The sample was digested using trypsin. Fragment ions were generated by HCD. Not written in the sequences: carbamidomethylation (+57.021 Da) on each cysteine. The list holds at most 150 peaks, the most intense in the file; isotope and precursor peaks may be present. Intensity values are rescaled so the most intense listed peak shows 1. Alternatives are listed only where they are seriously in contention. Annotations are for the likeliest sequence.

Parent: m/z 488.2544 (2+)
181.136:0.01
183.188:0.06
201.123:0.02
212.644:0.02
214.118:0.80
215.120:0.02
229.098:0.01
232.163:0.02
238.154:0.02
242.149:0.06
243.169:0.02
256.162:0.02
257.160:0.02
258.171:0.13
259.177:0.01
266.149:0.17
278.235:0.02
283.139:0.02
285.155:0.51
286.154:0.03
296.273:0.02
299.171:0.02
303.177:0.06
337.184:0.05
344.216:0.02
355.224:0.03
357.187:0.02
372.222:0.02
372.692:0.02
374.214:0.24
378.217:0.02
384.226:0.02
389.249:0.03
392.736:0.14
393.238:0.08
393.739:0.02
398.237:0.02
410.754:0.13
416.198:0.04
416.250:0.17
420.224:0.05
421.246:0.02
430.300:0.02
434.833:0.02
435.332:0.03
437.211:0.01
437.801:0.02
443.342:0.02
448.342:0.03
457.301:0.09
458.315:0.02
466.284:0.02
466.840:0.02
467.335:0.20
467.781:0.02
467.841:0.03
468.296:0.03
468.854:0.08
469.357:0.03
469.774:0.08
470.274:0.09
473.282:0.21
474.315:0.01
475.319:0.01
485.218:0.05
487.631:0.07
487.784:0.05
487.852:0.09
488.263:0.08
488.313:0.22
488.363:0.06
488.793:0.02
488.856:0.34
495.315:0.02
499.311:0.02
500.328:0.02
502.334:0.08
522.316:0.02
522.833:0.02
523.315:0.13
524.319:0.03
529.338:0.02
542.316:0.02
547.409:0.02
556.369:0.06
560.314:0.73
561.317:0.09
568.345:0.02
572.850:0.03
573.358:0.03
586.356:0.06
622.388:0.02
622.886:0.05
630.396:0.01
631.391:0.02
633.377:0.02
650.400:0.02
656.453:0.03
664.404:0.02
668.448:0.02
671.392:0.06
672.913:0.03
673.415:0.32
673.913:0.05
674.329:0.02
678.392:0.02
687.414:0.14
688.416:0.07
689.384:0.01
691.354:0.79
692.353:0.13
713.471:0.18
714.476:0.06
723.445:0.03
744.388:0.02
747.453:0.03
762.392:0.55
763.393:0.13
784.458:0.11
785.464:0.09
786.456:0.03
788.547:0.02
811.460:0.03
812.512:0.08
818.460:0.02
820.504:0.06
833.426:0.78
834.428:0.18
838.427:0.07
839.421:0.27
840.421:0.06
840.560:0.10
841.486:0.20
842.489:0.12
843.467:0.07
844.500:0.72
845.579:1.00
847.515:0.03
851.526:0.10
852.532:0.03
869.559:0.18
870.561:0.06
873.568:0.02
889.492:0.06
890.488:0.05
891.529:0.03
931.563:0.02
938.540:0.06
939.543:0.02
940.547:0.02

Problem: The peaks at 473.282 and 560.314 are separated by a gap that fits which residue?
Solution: Here the gap is 87.032, a match for serine (S) with its residue mass of 87.032.

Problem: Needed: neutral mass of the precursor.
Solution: Using (m/z − 1.00728) × 2, the mass is 974.494 Da.

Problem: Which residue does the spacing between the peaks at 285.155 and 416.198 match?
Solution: The gap is 131.043, which matches methionine (M), residue mass 131.040.

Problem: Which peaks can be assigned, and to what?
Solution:
mz,ion
214.118,b2
215.120,b2 isotope
257.160,a3
285.155,b3
286.154,y2-NH3
299.171,internal-VAQ
303.177,y2
357.187,y3-NH3
372.692,y7-H2O++
374.214,y3
416.198,b4
473.282,y4
485.218,b5-H2O
560.314,y5
561.317,y5 isotope
674.329,y6-NH3
691.354,y6
692.353,y6 isotope
762.392,y7
763.393,y7 isotope
833.426,y8
834.428,y8 isotope

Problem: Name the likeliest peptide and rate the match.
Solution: [Carbamyl]-VAAMSVAQR
Chance of being right: 99%

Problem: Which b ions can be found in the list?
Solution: b2, b3 and b4.

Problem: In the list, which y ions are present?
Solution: y2, y3, y4, y5, y6, y7 and y8.

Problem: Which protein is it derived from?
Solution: ATP-dependent RNA helicase DHX15 (DHX15, O43143), residues 196 to 204.

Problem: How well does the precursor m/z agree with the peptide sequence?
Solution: The calculated m/z equals 488.2557; accordingly, the error equals -2.6 ppm.